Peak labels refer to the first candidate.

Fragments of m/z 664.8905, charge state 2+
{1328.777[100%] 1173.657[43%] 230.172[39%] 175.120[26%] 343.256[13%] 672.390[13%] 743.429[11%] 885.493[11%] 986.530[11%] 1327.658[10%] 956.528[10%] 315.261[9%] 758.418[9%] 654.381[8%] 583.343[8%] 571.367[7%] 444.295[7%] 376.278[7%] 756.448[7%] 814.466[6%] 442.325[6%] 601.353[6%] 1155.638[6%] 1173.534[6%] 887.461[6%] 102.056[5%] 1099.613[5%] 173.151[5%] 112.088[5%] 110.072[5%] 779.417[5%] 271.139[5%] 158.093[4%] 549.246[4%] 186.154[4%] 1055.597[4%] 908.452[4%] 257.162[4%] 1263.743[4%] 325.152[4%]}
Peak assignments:
175.120: y1+
444.295: y4+
758.418: y7+
887.461: y8+
986.530: y9+
343.256: b1+
442.325: b2+
571.367: b3+
756.448: b5+
885.493: b6+
956.528: b7+
1055.597: b8+
158.093: y1-NH3+
257.162: y2-NH3+
315.261: a1+
1328.777: precursor+
102.056: imm E
112.088: imm R-NH3
230.172: cleaved tag
Top hit: [TMT6plex]-LVEGQEAVVR - 0.99
Molecular formula: C55[13C]4H102N15[15N]O18
Monoisotopic mass: 1327.7663 Da
Error: +0.1 ppm
Explained intensity: 63%
Cleavages seen: 8 of 9
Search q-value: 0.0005
Protein: DNA starvation/stationary phase protection protein (H16_A3108, Q0K738)
Location: 112-121
Organism: Cupriavidus necator
Neutral mass: 1327.766 Da
Order not fixed by the main ion series: G4-Q5

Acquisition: Sample: Cupriavidus necator H16. Conditions of this sample: strain: H16; material: cells. Proteins were digested with trypsin. What were the spectra measured on? Q Exactive. Peaks come from MaxQuant's processed lists, in which most multiply charged fragments are given as 1+.